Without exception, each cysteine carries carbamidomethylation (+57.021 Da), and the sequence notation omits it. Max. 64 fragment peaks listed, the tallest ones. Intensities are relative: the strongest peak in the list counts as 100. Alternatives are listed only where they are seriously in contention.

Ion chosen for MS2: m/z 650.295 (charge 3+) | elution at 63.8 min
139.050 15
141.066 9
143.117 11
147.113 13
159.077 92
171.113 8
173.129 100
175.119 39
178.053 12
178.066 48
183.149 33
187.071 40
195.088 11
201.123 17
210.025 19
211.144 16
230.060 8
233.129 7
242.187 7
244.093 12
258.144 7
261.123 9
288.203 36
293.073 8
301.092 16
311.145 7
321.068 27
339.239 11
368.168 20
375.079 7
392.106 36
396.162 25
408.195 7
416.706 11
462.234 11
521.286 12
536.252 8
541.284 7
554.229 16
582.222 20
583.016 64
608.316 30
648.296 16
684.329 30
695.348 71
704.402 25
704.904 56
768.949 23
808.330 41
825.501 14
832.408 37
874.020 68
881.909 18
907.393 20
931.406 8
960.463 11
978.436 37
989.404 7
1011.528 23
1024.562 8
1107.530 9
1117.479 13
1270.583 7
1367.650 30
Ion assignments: 159.077: a2, 695.348: y6, 187.071: b2, 175.119: y1, 832.408: y7, 684.329: y11++, 1367.650: y11, 608.316: y5, 582.222: b7, 881.909: y16++, 554.229: a7, 1117.479: b11, 521.286: y4, 244.093: b3, 960.463: y8, 416.706: y7++, 1107.530: y9, 536.252: int PYFQ, 1270.583: y10, 408.195: y7-NH3++, 989.404: b10
Candidates, best first:
  DAGGSGHPYFQHSSFAQR (confident, 99%)
Modifications: none; Share of listed intensity explained: 35%; Backbone bonds with an ion: 11 of 17; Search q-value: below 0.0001; From protein: Uncharacterized protein (LtaPh_3538400, A0A640KV72); Residues: 181-198; Species: Leishmania tarentolae; Neutral mass: 1947.863 Da

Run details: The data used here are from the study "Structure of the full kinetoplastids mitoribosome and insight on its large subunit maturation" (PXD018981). Species in the dataset: Leishmania tarentolae and Trypanosoma cruzi cruzi. Proteins were digested with trypsin. MS2 spectra: HCD, acquired on Q Exactive.